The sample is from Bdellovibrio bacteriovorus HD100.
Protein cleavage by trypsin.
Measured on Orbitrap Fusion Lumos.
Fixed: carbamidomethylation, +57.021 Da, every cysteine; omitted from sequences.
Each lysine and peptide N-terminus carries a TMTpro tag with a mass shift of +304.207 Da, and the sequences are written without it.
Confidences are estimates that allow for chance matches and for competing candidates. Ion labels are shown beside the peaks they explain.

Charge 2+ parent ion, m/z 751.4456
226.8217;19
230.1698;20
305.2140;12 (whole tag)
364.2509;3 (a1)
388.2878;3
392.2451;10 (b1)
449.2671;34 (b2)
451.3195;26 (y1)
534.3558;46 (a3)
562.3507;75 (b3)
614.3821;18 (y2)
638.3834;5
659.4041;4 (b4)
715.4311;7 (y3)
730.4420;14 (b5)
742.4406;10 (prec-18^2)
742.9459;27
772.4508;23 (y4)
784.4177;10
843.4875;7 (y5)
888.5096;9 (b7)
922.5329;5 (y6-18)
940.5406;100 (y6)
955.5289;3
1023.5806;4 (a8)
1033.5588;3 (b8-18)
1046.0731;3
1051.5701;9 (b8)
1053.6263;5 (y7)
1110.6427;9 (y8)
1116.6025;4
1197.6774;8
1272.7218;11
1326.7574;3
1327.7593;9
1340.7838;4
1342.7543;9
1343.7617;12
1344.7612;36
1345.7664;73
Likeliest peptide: SGLPAGTYK [99%]
Mods: only the fixed ones
Mass error: -2.0 ppm
Protein's organism: Bdellovibrio bacteriovorus
Observed mass: 1500.877 Da